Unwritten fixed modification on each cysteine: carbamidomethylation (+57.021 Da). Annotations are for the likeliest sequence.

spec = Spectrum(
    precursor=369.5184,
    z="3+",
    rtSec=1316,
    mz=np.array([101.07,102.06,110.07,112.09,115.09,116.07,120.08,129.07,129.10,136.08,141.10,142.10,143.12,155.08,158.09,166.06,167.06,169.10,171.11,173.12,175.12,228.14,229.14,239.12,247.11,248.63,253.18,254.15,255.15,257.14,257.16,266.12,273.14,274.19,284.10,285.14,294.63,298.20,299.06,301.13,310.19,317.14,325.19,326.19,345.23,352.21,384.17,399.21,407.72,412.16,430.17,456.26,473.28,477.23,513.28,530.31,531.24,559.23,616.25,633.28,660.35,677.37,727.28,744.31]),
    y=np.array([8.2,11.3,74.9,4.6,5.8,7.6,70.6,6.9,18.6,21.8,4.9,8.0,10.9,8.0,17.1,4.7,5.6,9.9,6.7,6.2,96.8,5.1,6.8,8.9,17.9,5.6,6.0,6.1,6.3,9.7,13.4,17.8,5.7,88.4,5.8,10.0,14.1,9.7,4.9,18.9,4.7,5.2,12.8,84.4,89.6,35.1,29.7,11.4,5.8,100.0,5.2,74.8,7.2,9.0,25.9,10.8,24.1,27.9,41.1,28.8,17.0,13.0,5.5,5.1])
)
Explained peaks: 175.12 y1, 274.19 y2, 345.23 y3, 173.12 y3(2+), 473.28 y4, 530.31 y5, 677.37 y6, 407.72 y7(2+), 430.17 b3, 158.09 y1-17, 257.16 y2-17, 456.26 y4-17, 513.28 y5-17, 257.14 y5-17(2+), 660.35 y6-17, 399.21 y7-17(2+), 412.16 b3-18, 559.23 b4-18, 616.25 b5-18, 744.31 b6-18, 102.06 a1, 143.12 internal-AV-28, 171.11 internal-AV, 273.14 internal-YH-28, 285.14 internal-HF, 301.13 internal-YH, 101.07 imm(Q), 110.07 imm(H), 112.09 imm(R-17), 120.08 imm(F), 136.08 imm(Y)
Candidates, best first: {"EYHFGQAVR": "99%"}
Chemical formula: C50H71N15O14
Monoisotopic mass: 1105.5305 Da
Precursor error: +2.6 ppm
Matched intensity: 68%
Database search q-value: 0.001
From protein: Complement factor H (CFH, P08603)
Position in protein: 167-175
Taxon: Homo sapiens
Order not fixed by the main ion series: E1-Y2

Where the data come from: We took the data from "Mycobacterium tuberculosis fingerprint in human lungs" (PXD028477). Species in the dataset: Homo sapiens and Mycobacterium tuberculosis H37Rv. Sample details: material: exhaled breath condensate; extract: total protein, trypsin digest. Proteins were cut into peptides with trypsin. Instrument of acquisition: Q Exactive HF-X.